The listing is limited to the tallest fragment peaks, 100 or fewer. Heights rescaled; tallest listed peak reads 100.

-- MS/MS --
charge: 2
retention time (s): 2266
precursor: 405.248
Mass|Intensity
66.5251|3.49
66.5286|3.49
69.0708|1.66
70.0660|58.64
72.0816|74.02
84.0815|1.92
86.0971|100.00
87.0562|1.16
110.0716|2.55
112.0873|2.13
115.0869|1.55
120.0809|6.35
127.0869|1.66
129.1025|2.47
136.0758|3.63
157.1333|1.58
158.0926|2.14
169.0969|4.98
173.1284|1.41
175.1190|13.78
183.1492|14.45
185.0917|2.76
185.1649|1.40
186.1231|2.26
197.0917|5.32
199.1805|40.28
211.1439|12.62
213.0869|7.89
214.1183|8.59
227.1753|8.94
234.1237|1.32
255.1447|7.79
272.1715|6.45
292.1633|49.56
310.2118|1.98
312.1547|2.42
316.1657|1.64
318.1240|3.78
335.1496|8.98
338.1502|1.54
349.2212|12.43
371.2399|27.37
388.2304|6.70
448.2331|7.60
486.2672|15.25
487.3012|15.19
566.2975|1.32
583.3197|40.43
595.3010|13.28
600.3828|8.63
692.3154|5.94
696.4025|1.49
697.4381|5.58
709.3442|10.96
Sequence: ILPDVPR - 99%
Mods: none | Chemical formula: C37H64N10O10 | Theoretical neutral mass: 808.4807 Da | Matched intensity: 71% | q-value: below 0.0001 | Protein match: Non-ribosomal peptide synthase/polyketide synthase (MXAN_4299, Q1D4E9) | Location: 142-148 | Order not fixed by the main ion series: none
Explained peaks: {"175.1190": "y(1)", "272.1715": "y(2)", "371.2399": "y(3)", "486.2672": "y(4)", "583.3197": "y(5)", "292.1633": "y(5)^2+", "696.4025": "y(6)", "227.1753": "b(2)", "158.0926": "y(1)-NH3", "255.1447": "y(2)-NH3", "566.2975": "y(5)-NH3", "199.1805": "a(2)", "185.0917": "internal PD-CO", "213.0869": "internal PD", "312.1547": "internal PDV", "70.0660": "imm P", "72.0816": "imm V", "86.0971": "imm L/I", "112.0873": "imm R-NH3"}
Probable second peptide in the scan: IPLVAAAR, charge 2, m/z 405.76; its peaks: b(2) 211.1439, y(4) 388.2304, y(5) 487.3012, y(6) 600.3828, y(7) 697.4381

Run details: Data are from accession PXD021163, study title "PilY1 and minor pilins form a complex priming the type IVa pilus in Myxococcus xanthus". Sample organism: Myxococcus xanthus DK 1622. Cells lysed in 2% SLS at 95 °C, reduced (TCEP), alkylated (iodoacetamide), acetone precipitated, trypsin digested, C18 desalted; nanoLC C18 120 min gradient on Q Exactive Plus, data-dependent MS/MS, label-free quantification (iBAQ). Experimental condition: strain: DK1622 derivative. The proteins were cleaved with trypsin.